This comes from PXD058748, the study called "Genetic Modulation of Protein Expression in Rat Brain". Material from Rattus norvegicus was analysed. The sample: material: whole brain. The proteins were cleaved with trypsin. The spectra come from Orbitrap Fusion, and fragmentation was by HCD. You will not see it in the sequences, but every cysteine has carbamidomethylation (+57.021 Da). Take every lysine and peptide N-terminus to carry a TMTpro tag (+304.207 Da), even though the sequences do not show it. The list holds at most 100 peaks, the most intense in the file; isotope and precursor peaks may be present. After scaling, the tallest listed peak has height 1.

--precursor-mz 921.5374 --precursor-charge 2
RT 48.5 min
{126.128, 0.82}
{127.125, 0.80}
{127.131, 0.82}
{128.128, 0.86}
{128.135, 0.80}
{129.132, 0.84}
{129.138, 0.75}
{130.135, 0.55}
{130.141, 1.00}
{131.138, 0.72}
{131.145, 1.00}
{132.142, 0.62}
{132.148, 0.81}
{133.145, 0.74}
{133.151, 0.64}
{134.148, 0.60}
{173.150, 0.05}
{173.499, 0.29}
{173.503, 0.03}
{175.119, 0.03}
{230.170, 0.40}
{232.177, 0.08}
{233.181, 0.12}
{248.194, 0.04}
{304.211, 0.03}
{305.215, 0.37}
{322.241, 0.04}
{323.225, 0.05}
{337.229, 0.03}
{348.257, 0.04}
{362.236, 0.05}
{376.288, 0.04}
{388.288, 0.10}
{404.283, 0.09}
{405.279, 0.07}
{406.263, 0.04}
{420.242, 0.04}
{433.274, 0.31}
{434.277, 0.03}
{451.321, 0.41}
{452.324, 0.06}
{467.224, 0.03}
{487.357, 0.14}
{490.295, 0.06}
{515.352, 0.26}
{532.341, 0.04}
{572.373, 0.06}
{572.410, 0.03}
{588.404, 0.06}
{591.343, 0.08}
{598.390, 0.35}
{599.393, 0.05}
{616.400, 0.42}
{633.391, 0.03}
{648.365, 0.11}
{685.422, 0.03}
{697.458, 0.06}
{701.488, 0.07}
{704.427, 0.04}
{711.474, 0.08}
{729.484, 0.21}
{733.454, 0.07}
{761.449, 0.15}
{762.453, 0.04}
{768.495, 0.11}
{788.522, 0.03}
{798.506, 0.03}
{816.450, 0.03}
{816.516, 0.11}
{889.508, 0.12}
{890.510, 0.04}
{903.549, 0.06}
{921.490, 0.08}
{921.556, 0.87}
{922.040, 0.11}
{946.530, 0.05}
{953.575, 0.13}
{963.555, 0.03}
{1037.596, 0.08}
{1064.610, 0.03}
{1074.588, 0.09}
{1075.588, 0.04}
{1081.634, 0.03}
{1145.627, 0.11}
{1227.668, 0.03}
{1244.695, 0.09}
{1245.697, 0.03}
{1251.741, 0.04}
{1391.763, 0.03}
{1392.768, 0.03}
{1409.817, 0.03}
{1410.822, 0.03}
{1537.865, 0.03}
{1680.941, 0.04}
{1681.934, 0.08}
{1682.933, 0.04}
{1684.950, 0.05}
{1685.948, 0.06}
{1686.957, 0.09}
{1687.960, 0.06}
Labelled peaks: 130.14 reporter ion, 131.15 reporter ion, 128.13 reporter ion, 129.13 reporter ion, 127.13 reporter ion, 126.13 reporter ion, 132.15 reporter ion, 128.14 reporter ion, 127.13 reporter ion, 129.14 reporter ion, 133.15 reporter ion, 131.14 reporter ion, 133.15 reporter ion, 132.14 reporter ion, 134.15 reporter ion, 130.14 reporter ion, 451.32 y1, 305.22 cleaved tag, 598.39 y2, 433.27 b1, 761.45 b5, 953.58 y6, 889.51 b6, 1145.63 b9, 648.37 b4, 768.50 y4, 1244.70 b10, 1074.59 b8, 591.34 b3, 733.45 a5, 405.28 a1, 452.32 y1 M+1, 490.30 b2, 697.46 y3, 946.53 b7, 599.39 y2 M+1, 762.45 b5 M+1, 1075.59 b8 M+1, 1251.74 y9, 890.51 b6 M+1, 1245.70 b10 M+1, 1409.82 y11, 1391.76 b11, 1392.77 b11 M+1, 1410.82 y11 M+1, 1227.67 b10-NH3, 434.28 b1 M+1, 1064.61 y7-NH3, 1081.63 y7
Peptide call: QGTGLQGQAVFK, very strong
Formula: C70[13C]14H138N18[15N]4O23; Precursor error: -2.9 ppm; Bond coverage: 11 of 11; Species: Rattus norvegicus; Neutral mass: 1841.060 Da